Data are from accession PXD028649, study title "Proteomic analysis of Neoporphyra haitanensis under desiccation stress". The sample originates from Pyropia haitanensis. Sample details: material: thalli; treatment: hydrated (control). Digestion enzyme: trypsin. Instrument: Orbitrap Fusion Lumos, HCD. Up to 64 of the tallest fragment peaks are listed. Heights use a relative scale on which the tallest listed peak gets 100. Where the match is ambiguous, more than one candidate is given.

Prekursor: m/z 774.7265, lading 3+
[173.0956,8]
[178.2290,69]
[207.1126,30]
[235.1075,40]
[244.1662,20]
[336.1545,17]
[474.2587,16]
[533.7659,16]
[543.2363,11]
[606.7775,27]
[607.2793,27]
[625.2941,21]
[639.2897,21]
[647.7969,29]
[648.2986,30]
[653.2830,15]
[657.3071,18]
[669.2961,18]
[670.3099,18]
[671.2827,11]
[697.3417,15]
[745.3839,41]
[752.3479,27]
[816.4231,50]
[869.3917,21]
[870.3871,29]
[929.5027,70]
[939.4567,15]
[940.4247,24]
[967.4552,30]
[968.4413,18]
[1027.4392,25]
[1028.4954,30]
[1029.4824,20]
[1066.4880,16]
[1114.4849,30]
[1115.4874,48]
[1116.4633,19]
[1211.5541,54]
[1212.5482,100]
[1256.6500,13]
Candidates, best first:
1. HHNTYVTNVNNVLAGENGGALK, high
Elemental formula: C99H156N32O33
Intensity explained: 34%
Bonds covered: 9 of 21
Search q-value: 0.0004
Stretches of unproven order: H1-Y5, T7-N8, G15-N17, G18-K22
Fragment annotation:
[173.0956,8] none
[178.2290,69] none
[207.1126,30] none
[235.1075,40] none
[244.1662,20] none
[336.1545,17] none
[474.2587,16] none
[533.7659,16] b9^2+
[543.2363,11] none
[606.7775,27] none
[607.2793,27] none
[625.2941,21] none
[639.2897,21] b11-NH3^2+
[647.7969,29] b11^2+
[648.2986,30] b11^2+ M+1
[653.2830,15] b5
[657.3071,18] none
[669.2961,18] none
[670.3099,18] none
[671.2827,11] none
[697.3417,15] b12^2+
[745.3839,41] y8
[752.3479,27] b6
[816.4231,50] y9
[869.3917,21] none
[870.3871,29] none
[929.5027,70] y10
[939.4567,15] b17^2+
[940.4247,24] none
[967.4552,30] b8
[968.4413,18] none
[1027.4392,25] none
[1028.4954,30] none
[1029.4824,20] none
[1066.4880,16] b9
[1114.4849,30] none
[1115.4874,48] none
[1116.4633,19] none
[1211.5541,54] none
[1212.5482,100] none
[1256.6500,13] y13